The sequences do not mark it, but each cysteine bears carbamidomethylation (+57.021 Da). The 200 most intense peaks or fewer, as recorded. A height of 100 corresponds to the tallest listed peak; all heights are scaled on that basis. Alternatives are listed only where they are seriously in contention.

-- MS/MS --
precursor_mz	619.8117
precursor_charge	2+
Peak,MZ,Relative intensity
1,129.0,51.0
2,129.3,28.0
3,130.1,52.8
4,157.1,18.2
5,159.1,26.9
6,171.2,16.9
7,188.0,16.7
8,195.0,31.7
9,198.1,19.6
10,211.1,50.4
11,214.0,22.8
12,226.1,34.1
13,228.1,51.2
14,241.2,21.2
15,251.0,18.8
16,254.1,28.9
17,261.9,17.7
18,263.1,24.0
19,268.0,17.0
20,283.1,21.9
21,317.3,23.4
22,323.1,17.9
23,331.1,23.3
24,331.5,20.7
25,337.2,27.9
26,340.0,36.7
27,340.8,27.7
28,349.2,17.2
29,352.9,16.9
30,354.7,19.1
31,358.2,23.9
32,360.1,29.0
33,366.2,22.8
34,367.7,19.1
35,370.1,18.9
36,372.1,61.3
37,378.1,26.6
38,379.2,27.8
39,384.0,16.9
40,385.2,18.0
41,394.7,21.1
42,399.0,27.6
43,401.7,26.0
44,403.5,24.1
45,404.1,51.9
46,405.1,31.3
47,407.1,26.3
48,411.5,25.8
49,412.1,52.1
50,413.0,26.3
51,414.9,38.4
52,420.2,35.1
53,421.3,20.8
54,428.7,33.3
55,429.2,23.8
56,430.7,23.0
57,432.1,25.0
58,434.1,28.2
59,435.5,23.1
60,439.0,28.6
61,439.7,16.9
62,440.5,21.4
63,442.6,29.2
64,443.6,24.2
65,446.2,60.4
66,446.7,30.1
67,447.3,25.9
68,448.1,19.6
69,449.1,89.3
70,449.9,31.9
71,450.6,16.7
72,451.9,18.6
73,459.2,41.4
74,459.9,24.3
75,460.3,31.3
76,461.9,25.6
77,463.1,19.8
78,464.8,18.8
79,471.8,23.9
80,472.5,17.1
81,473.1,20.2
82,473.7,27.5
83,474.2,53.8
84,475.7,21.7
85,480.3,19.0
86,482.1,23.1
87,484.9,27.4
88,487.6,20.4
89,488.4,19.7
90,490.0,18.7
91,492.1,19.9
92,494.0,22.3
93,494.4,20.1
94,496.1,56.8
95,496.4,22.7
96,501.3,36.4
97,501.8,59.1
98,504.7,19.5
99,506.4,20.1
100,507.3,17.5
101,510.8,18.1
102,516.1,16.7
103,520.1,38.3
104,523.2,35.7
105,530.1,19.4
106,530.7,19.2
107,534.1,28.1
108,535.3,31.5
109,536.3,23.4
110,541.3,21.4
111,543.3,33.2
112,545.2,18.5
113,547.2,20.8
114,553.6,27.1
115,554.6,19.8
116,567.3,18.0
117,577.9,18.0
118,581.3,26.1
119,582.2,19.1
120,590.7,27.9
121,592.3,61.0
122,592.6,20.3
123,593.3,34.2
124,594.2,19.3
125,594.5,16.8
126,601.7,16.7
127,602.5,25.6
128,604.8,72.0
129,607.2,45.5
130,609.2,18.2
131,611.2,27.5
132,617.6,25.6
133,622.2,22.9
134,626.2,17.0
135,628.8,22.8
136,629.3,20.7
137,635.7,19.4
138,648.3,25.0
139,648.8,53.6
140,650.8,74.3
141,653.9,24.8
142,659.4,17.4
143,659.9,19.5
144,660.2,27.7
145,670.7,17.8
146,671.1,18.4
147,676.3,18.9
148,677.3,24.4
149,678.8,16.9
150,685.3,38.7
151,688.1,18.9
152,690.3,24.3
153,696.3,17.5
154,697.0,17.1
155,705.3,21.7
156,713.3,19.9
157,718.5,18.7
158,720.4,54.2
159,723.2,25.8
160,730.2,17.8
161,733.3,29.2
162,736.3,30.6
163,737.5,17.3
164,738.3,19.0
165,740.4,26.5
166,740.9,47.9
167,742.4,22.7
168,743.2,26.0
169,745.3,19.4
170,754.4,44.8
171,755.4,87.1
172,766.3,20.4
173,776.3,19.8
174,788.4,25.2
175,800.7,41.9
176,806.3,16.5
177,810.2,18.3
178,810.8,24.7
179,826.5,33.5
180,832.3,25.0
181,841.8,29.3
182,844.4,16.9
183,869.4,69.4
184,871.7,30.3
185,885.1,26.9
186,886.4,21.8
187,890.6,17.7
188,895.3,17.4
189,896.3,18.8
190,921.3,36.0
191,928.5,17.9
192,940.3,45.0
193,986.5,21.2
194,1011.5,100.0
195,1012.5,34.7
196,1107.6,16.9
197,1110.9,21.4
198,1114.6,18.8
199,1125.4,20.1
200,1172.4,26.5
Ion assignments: b2-NH3+ (211.1); b2+ (228.1); b4+ (370.1); y4+ (372.1); y5+ (429.2); y6+ (592.3); b6-H2O+ (629.3); y7+ (755.4); y8+ (869.4); y10+ (1011.5); y10+ M+1 (1012.5); y11+ (1125.4)
Candidate: INAANYYGGPAK [confident]
Molecular formula: C56H83N15O17 | Intensity explained: 11% | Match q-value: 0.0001 | Protein match: Cell envelope-related transcriptional attenuator (Tery_2604, Q111M5) | Observed mass: 1237.609 Da

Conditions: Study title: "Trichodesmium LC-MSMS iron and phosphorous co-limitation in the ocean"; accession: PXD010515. Sample organism: Trichodesmium erythraeum IMS101. Sample details: strain: IMS101. Proteins were digested with trypsin. Instrument for these spectra: Orbitrap Fusion. Expect fragment mass errors of up to 0.5 m/z.